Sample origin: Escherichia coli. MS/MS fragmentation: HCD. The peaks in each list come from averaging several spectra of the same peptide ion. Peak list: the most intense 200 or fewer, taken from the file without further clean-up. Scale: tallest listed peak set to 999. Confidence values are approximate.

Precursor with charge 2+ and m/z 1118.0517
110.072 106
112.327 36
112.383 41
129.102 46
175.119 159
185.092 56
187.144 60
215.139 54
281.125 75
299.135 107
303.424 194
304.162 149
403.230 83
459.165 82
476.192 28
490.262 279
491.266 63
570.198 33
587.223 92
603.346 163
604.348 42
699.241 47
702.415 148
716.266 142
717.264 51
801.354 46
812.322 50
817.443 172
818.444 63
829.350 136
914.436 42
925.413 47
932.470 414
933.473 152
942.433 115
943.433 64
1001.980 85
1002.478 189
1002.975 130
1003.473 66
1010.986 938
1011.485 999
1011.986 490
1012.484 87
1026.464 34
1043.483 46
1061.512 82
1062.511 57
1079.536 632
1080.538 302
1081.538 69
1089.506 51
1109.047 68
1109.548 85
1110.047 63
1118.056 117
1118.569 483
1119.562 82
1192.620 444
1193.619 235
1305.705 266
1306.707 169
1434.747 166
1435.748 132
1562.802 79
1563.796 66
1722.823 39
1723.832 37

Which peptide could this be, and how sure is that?
LTPSNC(+57.02)QELLFDDVLSVER - 99%

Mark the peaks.
y1 175.12, int. PS 185.09, a2 187.14, b2 215.14, int. PSN-H2O 281.13, int. PSN 299.14, y2 304.16, y3 403.23, int. PSNC(+57.02) 459.17, y4 490.26, y4 M+1 491.27, int. PSNC(+57.02)Q 587.22, y5 603.35, y5 M+1 604.35, y6 702.42, int. PSNC(+57.02)QE 716.27, int. PSNC(+57.02)QE M+1 717.26, b7 801.35, y7 817.44, y7 M+1 818.44, y8 932.47, y8 M+1 933.47, y17-H2O(2+) 1001.98, y17-NH3(2+) 1002.48, y17-NH3(2+) M+1 1002.98, y17-NH3(2+) M+2 1003.47, y17(2+) 1010.99, y17(2+) M+1 1011.49, y17(2+) M+2 1011.99, y17(2+) M+3 1012.48, b9-NH3 1026.46, b9 1043.48, y18(2+) 1061.51, y9 1079.54, y9 M+1 1080.54, y9 M+2 1081.54, p-H2O(2+) 1109.05, p-H2O(2+) M+1 1109.55, p-H2O(2+) M+2 1110.05, p(2+) 1118.06, y10 1192.62, y10 M+1 1193.62, y11 1305.71, y11 M+1 1306.71, y12 1434.75, y12 M+1 1435.75, y13 1562.80, y13 M+1 1563.80, y14 1722.82, y14 M+1 1723.83

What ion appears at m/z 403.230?
Ion: y3. m/z: 403.230. Corresponds to the last 3 residues (VER), charge 1+.